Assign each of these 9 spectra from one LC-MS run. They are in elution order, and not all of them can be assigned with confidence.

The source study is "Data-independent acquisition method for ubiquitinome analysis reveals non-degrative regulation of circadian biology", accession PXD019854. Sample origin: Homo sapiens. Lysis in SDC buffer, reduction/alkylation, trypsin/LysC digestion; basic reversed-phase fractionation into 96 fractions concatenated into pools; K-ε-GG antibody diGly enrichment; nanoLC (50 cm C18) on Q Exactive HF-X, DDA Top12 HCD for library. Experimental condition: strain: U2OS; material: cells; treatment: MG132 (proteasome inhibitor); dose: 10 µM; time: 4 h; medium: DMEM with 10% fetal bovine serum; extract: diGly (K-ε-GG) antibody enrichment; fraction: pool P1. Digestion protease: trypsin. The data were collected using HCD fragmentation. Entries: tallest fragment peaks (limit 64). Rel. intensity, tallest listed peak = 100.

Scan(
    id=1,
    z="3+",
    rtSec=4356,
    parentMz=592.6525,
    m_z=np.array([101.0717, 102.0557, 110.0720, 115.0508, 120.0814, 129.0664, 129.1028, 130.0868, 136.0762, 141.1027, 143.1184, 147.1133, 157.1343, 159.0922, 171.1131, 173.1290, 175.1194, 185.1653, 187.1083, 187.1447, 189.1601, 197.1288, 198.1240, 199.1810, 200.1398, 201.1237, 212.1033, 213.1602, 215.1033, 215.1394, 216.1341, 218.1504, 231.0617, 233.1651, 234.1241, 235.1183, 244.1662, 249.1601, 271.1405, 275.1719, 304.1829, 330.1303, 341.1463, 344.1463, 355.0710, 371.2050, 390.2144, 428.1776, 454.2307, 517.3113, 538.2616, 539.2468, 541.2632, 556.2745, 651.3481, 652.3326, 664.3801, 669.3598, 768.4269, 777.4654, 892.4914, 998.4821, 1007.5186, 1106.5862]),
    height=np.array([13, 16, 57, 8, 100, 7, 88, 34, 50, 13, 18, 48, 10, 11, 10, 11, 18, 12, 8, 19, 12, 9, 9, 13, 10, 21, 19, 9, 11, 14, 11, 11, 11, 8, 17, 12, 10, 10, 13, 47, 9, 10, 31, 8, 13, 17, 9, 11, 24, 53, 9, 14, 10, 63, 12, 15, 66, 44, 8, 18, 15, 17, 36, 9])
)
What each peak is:
m/z 147.1133: y1
m/z 218.1504: y2
m/z 275.1719: y3
m/z 517.3113: y4
m/z 664.3801: y5
m/z 777.4654: y6
m/z 892.4914: y7
m/z 1007.5186: y8
m/z 1106.5862: y9
m/z 216.1341: b2
m/z 556.2745: b5
m/z 669.3598: b6
m/z 768.4269: b7
m/z 998.4821: b9
m/z 129.1028: y1-H2O
m/z 130.0868: y1-NH3
m/z 200.1398: y2-H2O
m/z 201.1237: y2-NH3
m/z 198.1240: b2-H2O
m/z 538.2616: b5-H2O
m/z 539.2468: b5-NH3
m/z 651.3481: b6-H2O
m/z 652.3326: b6-NH3
m/z 101.0717: int. GA-CO
m/z 129.0664: int. GA
m/z 185.1653: int. LV-CO
m/z 187.1083: int. VD-CO
m/z 212.1033: int. PN
m/z 213.1602: int. LV
m/z 215.1033: int. VD
m/z 231.0617: int. DD
m/z 330.1303: int. VDD
m/z 341.1463: int. PNE
m/z 344.1463: int. DDL
m/z 371.2050: int. K(+114.04)GA
m/z 390.2144: int. FK(+114.04)
m/z 428.1776: int. SPNE
m/z 454.2307: int. PNEL
m/z 102.0557: Imm-E
m/z 120.0814: Imm-F
Best hit: KSPNELVDDLFK(+114.04)GAK as its M+1 isotope
Estimated probability: 99%
Lower-ranked matches: none close
Chemical formula: C78H127N21O26
Matched intensity: 72%
Organism: Homo sapiens
Stretches of unproven order: K1-S2, P3-E5

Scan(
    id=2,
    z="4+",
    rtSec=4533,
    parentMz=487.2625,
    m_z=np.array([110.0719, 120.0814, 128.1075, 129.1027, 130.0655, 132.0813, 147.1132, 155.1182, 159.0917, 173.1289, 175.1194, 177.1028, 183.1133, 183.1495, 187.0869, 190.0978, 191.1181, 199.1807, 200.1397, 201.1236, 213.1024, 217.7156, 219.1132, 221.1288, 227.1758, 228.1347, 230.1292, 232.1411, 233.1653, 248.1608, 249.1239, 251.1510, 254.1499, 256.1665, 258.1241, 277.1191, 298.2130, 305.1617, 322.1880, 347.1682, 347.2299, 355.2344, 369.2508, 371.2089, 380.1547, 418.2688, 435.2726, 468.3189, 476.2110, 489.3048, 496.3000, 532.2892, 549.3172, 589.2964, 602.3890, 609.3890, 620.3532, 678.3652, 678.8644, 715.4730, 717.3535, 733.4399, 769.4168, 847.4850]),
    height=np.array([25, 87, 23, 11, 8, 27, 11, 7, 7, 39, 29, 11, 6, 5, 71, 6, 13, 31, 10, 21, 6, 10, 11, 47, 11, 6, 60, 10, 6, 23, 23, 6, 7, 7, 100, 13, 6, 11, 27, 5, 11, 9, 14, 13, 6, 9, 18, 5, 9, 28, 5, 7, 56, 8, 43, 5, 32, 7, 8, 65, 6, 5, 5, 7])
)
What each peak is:
m/z 175.1194: y1
m/z 322.1880: y2
m/z 435.2726: y3
m/z 549.3172: y4
m/z 620.3532: y5
m/z 733.4399: y6
m/z 847.4850: y7
m/z 678.3652: y10 2+
m/z 201.1236: b2
m/z 305.1617: y2-NH3
m/z 532.2892: y4-NH3
m/z 183.1133: b2-H2O
m/z 173.1289: a2
m/z 110.0719: Imm-H
m/z 120.0814: Imm-F
m/z 678.8644: y10 2+ iso1
Best hit: VTFEIHK(+114.04)ENLANIFR as its M+1 isotope
Estimated probability: 98%
Lower-ranked matches: none close
Chemical formula: C88H137N25O25
Matched intensity: 32%
Organism: Homo sapiens
Stretches of unproven order: V1-T2, F3-I5, H6-E8

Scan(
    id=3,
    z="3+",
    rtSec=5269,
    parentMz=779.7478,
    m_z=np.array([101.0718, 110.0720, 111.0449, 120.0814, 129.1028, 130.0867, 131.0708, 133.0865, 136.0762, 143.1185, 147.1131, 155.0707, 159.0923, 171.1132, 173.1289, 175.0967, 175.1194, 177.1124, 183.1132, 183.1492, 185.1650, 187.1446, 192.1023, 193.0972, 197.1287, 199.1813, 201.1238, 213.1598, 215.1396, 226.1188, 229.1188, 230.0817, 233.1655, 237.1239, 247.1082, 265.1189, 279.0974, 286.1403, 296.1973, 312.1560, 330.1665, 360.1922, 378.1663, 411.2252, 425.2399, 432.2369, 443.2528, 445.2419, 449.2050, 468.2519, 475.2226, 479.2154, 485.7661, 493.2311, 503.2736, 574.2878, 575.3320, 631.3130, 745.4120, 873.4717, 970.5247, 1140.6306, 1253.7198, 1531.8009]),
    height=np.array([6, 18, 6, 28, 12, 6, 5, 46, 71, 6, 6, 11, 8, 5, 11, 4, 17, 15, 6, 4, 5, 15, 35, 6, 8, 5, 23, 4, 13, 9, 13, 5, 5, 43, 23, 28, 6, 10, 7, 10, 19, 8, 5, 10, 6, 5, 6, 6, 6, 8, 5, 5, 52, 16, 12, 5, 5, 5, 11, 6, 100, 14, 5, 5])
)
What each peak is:
m/z 175.1194: y1
m/z 432.2369: y3
m/z 503.2736: y4
m/z 745.4120: y5
m/z 873.4717: y6
m/z 970.5247: y7
m/z 485.7661: y7 2+
m/z 1140.6306: y9
m/z 1253.7198: y10
m/z 1531.8009: y12
m/z 265.1189: b2
m/z 493.2311: b4
m/z 247.1082: b2-H2O
m/z 360.1922: b3-H2O
m/z 475.2226: b4-H2O
m/z 237.1239: a2
m/z 143.1185: int. LG-CO
m/z 171.1132: int. LG
m/z 173.1289: int. TV-CO
m/z 183.1132: int. TV-H2O
m/z 187.1446: int. TL-CO
m/z 197.1287: int. TL-H2O
m/z 201.1238: int. TV
m/z 215.1396: int. TL
m/z 226.1188: int. PQ
m/z 229.1188: int. LN(+0.98)
m/z 279.0974: int. YD
m/z 286.1403: int. DLG
m/z 312.1560: int. TLN(+0.98)-H2O
m/z 330.1665: int. TLN(+0.98)
m/z 378.1663: int. VYD
m/z 443.2528: int. TLN(+0.98)I
m/z 449.2050: int. YDLG
m/z 479.2154: int. TVYD
m/z 101.0718: Imm-Q
m/z 136.0762: Imm-Y
m/z 159.0923: Imm-W
Best hit: YTLN(+0.98)ITVYDLGIPQK(+114.04)AAWR
Estimated probability: 90%
Lower-ranked matches: none close
Chemical formula: C108H165N27O31
Matched intensity: 68%
Organism: Homo sapiens
Stretches of unproven order: Y1-T2, L3-N4, I5-V7, Y8-D9, G11-I12, A17-W18

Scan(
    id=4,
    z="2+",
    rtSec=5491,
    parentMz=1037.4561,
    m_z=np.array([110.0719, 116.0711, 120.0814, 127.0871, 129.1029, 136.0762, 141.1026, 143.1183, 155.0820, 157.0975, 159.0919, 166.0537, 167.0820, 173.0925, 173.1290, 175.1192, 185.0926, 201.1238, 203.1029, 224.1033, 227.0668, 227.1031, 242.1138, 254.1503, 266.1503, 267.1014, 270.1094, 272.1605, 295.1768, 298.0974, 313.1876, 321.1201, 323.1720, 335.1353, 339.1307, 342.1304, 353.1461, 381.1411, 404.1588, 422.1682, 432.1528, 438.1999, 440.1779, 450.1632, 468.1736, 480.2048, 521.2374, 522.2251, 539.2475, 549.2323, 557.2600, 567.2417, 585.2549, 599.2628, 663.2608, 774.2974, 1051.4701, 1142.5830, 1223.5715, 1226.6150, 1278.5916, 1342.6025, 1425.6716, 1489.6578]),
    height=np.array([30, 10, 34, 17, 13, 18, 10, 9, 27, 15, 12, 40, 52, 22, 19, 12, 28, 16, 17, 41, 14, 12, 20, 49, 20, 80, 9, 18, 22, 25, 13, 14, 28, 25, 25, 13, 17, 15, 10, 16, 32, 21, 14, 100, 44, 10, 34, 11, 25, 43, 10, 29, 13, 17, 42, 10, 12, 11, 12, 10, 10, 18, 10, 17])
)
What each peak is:
m/z 166.0537: y1
m/z 267.1014: y2
m/z 663.2608: y5
m/z 1051.4701: y8
m/z 1342.6025: y11
m/z 1489.6578: y12
m/z 585.2549: b6
m/z 203.1029: y2-CH4SO
m/z 599.2628: y5-CH4SO
m/z 774.2974: y6-NH3
m/z 1278.5916: y11-CH4SO
m/z 1425.6716: y12-CH4SO
m/z 227.0668: b2-H2O
m/z 381.1411: b4-H2O
m/z 468.1736: b5-H2O
m/z 567.2417: b6-H2O
m/z 557.2600: a6
m/z 224.1033: int. GPS-H2O
m/z 242.1138: int. GPS
m/z 270.1094: int. DGP
m/z 110.0719: Imm-H
m/z 120.0814: Imm-F
Best hit: EDGPSVFGSFFLQHC(+57.02)VTM(+15.99)
Estimated probability: 90%
Lower-ranked matches: none close
Chemical formula: C92H132N22O29S2
Matched intensity: 37%
Organism: Homo sapiens
Stretches of unproven order: E1-V6, G8-F10, F11-Q13, H14-V16

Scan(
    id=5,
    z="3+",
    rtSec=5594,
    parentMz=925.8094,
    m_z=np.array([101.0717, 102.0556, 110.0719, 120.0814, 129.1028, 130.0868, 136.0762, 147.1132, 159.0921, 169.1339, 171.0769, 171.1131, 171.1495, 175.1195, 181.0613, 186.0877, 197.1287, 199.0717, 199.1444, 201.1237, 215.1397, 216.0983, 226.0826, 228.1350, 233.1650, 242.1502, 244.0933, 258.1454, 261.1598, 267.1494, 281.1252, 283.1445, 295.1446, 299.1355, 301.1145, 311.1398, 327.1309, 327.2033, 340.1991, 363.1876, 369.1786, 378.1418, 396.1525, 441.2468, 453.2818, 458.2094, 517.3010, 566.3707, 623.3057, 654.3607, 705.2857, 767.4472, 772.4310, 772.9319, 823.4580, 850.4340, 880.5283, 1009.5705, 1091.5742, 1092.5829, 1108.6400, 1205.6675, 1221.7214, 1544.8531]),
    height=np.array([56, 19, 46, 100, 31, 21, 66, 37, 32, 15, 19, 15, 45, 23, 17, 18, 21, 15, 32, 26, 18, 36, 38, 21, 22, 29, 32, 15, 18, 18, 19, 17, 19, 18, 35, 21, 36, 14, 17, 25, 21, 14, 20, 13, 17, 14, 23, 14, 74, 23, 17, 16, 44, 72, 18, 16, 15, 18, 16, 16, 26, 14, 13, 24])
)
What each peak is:
m/z 147.1132: y1
m/z 363.1876: y3
m/z 623.3057: y5
m/z 850.4340: y7
m/z 1091.5742: y9
m/z 772.4310: y12 2+
m/z 244.0933: b2
m/z 129.1028: y1-H2O
m/z 130.0868: y1-NH3
m/z 258.1454: y2-H2O
m/z 226.0826: b2-H2O
m/z 327.1309: b3-H2O
m/z 705.2857: b6-H2O
m/z 102.0556: a1
m/z 216.0983: a2
m/z 441.2468: int. TPK(+114.04)
m/z 453.2818: int. PK(+114.04)L
m/z 458.2094: int. YFF
m/z 566.3707: int. PK(+114.04)LL
m/z 101.0717: Imm-Q
m/z 120.0814: Imm-F
m/z 136.0762: Imm-Y
m/z 772.9319: y12 2+ iso1
m/z 1092.5829: y9 iso1
Best hit: ENTSQYFFITPK(+114.04)LLQNLPYSEK as its M+1 isotope
Estimated probability: 90%
Lower-ranked matches: none close
Chemical formula: C128H192N30O39
Matched intensity: 49%
Organism: Homo sapiens
Stretches of unproven order: E1-N2, T3-T10, P11-L13, L14-Q15, N16-L17, P18-Y19, S20-E21

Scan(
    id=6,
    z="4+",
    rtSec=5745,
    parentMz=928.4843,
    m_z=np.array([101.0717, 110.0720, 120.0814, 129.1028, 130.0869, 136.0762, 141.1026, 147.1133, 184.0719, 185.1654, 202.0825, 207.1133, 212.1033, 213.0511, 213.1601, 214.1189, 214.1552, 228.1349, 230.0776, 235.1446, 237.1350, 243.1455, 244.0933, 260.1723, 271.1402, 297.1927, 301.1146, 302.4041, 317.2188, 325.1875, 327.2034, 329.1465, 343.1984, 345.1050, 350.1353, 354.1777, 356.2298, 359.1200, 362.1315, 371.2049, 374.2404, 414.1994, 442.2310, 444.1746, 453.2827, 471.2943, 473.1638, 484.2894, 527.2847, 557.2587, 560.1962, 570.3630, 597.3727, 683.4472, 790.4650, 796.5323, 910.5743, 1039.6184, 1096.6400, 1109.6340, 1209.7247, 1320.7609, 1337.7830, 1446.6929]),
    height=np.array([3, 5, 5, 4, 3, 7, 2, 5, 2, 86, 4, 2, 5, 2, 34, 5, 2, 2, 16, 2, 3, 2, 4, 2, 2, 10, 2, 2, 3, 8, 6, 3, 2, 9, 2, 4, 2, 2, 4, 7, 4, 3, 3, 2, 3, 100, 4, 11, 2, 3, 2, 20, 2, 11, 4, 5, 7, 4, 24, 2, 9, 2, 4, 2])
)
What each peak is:
m/z 147.1133: y1
m/z 317.2188: y3
m/z 374.2404: y4
m/z 471.2943: y5
m/z 570.3630: y6
m/z 683.4472: y7
m/z 796.5323: y8
m/z 910.5743: y9
m/z 1039.6184: y10
m/z 1096.6400: y11
m/z 1209.7247: y12
m/z 1337.7830: y13
m/z 790.4650: y14 2+
m/z 213.1601: b2
m/z 327.2034: b3
m/z 442.2310: b4
m/z 557.2587: b5
m/z 129.1028: y1-H2O
m/z 130.0869: y1-NH3
m/z 356.2298: y4-H2O
m/z 1320.7609: y13-NH3
m/z 185.1654: a2
m/z 202.0825: int. ND-CO
m/z 212.1033: int. PGG
m/z 214.1189: int. VN
m/z 228.1349: int. NL
m/z 230.0776: int. ND
m/z 237.1350: int. VH
m/z 244.0933: int. DQ
m/z 301.1146: int. GEN
m/z 325.1875: int. PGGI
m/z 329.1465: int. VND
m/z 345.1050: int. NDD
m/z 350.1353: int. YAD
m/z 359.1200: int. DDQ
m/z 371.2049: int. K(+114.04)Q
m/z 414.1994: int. IGEN
m/z 444.1746: int. VNDD
m/z 473.1638: int. NDDQ
m/z 484.2894: int. IK(+114.04)Q
m/z 597.3727: int. LIK(+114.04)Q
m/z 101.0717: Imm-Q
m/z 110.0720: Imm-H
m/z 120.0814: Imm-F
m/z 136.0762: Imm-Y
Best hit: IVNDDQSFYADVHVEDGLIK(+114.04)QIGENLIVPGGIK as its M+1 isotope
Estimated probability: 98%
Lower-ranked matches: none close
Chemical formula: C165H261N43O54
Matched intensity: 89%
Organism: Homo sapiens
Stretches of unproven order: I1-V2, Q6-I19, G31-I32

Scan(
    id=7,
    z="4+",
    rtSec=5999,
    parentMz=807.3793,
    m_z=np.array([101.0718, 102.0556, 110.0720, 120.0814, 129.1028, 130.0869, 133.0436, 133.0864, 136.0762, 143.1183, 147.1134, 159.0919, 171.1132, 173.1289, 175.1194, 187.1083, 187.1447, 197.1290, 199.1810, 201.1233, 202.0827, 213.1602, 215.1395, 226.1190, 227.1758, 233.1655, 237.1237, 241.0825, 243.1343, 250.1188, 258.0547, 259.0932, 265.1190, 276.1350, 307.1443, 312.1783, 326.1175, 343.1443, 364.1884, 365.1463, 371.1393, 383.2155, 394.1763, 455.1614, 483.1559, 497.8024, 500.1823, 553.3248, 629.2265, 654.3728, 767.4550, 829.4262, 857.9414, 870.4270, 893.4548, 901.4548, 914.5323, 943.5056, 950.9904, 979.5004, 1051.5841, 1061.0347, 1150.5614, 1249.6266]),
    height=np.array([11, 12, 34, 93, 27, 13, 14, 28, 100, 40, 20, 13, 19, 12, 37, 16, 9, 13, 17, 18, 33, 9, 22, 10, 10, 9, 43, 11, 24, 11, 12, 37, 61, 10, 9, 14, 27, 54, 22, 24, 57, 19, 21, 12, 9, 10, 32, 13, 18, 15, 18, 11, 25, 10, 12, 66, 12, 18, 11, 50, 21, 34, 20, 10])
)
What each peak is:
m/z 175.1194: y1
m/z 312.1783: y2
m/z 383.2155: y3
m/z 553.3248: y5
m/z 654.3728: y6
m/z 767.4550: y7
m/z 914.5323: y8
m/z 1051.5841: y9
m/z 829.4262: y14 2+
m/z 857.9414: y15 2+
m/z 901.4548: y16 2+
m/z 950.9904: y17 2+
m/z 979.5004: y18 2+
m/z 1061.0347: y19 2+
m/z 258.0547: b2
m/z 371.1393: b3
m/z 500.1823: b4
m/z 629.2265: b5
m/z 483.1559: b4-NH3
m/z 133.0436: a1
m/z 343.1443: a3
m/z 143.1183: int. AV-CO
m/z 171.1132: int. AV
m/z 173.1289: int. IS-CO
m/z 187.1083: int. VS
m/z 187.1447: int. LT-CO
m/z 197.1290: int. LT-H2O
m/z 201.1233: int. IS
m/z 202.0827: int. SN
m/z 215.1395: int. LT
m/z 241.0825: int. EE-H2O
m/z 243.1343: int. LE
m/z 259.0932: int. EE
m/z 276.1350: int. FQ
m/z 365.1463: int. SNY
m/z 101.0718: Imm-Q
m/z 102.0556: Imm-E
m/z 110.0720: Imm-H
m/z 120.0814: Imm-F
m/z 136.0762: Imm-Y
Best hit: C(+57.02)N(-17.03)LEEISNYYGVSGFQTTEHFLTAVAHR
Estimated probability: 75%
Lower-ranked matches: none close

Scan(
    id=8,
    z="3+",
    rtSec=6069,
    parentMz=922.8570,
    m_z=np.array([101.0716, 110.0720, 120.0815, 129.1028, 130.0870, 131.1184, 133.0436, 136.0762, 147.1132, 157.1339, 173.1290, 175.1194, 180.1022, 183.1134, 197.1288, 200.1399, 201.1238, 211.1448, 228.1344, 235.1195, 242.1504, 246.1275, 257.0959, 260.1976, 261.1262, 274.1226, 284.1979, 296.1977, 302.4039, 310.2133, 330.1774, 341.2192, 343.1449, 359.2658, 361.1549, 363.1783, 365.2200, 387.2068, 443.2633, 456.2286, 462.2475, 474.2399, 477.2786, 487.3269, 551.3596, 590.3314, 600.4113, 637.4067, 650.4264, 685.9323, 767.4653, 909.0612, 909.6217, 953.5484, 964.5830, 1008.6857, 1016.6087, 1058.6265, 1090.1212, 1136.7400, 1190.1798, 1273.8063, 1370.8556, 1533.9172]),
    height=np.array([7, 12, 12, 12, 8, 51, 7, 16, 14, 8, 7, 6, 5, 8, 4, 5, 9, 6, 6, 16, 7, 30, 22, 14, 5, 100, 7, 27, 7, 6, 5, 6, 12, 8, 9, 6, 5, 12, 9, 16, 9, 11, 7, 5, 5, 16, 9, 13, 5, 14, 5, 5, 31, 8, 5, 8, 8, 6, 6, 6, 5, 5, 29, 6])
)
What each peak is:
m/z 147.1132: y1
m/z 260.1976: y2
m/z 359.2658: y3
m/z 487.3269: y4
m/z 600.4113: y5
m/z 909.6217: y8
m/z 1008.6857: y9
m/z 1136.7400: y10
m/z 1273.8063: y11
m/z 637.4067: y11 2+
m/z 1370.8556: y12
m/z 685.9323: y12 2+
m/z 1533.9172: y13
m/z 767.4653: y13 2+
m/z 909.0612: y16 2+
m/z 1016.6087: y18 2+
m/z 1090.1212: y19 2+
m/z 1190.1798: y21 2+
m/z 274.1226: b2
m/z 387.2068: b3
m/z 474.2399: b4
m/z 129.1028: y1-H2O
m/z 130.0870: y1-NH3
m/z 964.5830: y17-NH3 2+
m/z 456.2286: b4-H2O
m/z 246.1275: a2
m/z 173.1290: int. LS-CO
m/z 183.1134: int. LS-H2O
m/z 197.1288: int. VP
m/z 200.1399: int. QV-CO
m/z 201.1238: int. LS
m/z 211.1448: int. PL
m/z 228.1344: int. QV
m/z 235.1195: int. PH
m/z 242.1504: int. LQ
m/z 261.1262: int. LM(+15.99)
m/z 284.1979: int. GLL
m/z 310.2133: int. VPL
m/z 341.2192: int. VLQ
m/z 343.1449: int. C(+57.02)LS-H2O
m/z 361.1549: int. C(+57.02)LS
m/z 363.1783: int. PHQ
m/z 462.2475: int. PHQV
m/z 551.3596: int. PLVLQ
m/z 650.4264: int. PLVLQV
m/z 101.0716: Imm-Q
m/z 110.0720: Imm-H
m/z 133.0436: Imm-C(cam)
m/z 136.0762: Imm-Y
Best hit: LC(+57.02)LSLM(+15.99)SQGLLYPHQVPLVLQVLK as its M+1 isotope
Estimated probability: 99%
Lower-ranked matches: none close
Chemical formula: C127H213N31O33S2
Matched intensity: 74%
Organism: Homo sapiens
Stretches of unproven order: L1-C2, S7-Q8, G9-L11, P17-V19

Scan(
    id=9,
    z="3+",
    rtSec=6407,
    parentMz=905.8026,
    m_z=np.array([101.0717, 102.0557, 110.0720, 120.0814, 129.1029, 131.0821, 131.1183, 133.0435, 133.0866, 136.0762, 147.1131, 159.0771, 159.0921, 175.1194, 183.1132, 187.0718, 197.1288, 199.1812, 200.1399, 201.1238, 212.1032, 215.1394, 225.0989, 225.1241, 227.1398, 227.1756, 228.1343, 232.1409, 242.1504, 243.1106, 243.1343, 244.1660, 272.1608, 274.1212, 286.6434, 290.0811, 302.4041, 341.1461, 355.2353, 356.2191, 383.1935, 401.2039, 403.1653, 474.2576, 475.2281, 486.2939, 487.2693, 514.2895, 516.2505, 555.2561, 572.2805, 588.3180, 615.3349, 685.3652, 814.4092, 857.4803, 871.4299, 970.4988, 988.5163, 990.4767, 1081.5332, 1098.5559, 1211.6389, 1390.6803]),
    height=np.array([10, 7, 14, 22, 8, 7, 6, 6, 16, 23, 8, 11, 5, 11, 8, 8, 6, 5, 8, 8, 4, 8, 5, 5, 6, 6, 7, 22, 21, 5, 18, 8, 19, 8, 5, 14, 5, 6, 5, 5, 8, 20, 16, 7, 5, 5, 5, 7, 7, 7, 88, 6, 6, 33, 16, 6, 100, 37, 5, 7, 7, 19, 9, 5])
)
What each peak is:
m/z 175.1194: y1
m/z 232.1409: y2
m/z 475.2281: y4
m/z 572.2805: y5
m/z 286.6434: y5 2+
m/z 685.3652: y6
m/z 814.4092: y7
m/z 871.4299: y8
m/z 970.4988: y9
m/z 1098.5559: y10
m/z 1211.6389: y11
m/z 159.0771: b2
m/z 272.1608: b3
m/z 401.2039: b4
m/z 514.2895: b5
m/z 615.3349: b6
m/z 857.4803: b7
m/z 988.5163: b8
m/z 1390.6803: b11
m/z 555.2561: y5-NH3
m/z 1081.5332: y10-NH3
m/z 383.1935: b4-H2O
m/z 131.0821: a2
m/z 244.1660: a3
m/z 486.2939: a5
m/z 187.0718: int. GE
m/z 197.1288: int. LT-H2O
m/z 199.1812: int. IL-CO
m/z 200.1399: int. QV-CO
m/z 212.1032: int. PN
m/z 215.1394: int. LT
m/z 225.1241: int. IE-H2O
m/z 227.1756: int. IL
m/z 228.1343: int. QV
m/z 242.1504: int. LQ
m/z 243.1343: int. IE
m/z 274.1212: int. LC(+57.02)
m/z 290.0811: int. C(+57.02)E
m/z 341.1461: int. PNE
m/z 355.2353: int. ILQ
m/z 356.2191: int. IEL
m/z 403.1653: int. LC(+57.02)E
m/z 487.2693: int. K(+114.04)ML
m/z 516.2505: int. LC(+57.02)EI
m/z 588.3180: int. LTK(+114.04)M
m/z 101.0717: Imm-Q
m/z 102.0557: Imm-E
m/z 133.0435: Imm-C(cam)
Best hit: SAIELTK(+114.04)MLC(+57.02)EILQVGELPNEGR as its M+1 isotope
Estimated probability: 99%
Lower-ranked matches: none close
Chemical formula: C115H196N32O39S2
Matched intensity: 81%
Organism: Homo sapiens
Stretches of unproven order: S1-A2, L9-E11, N20-E21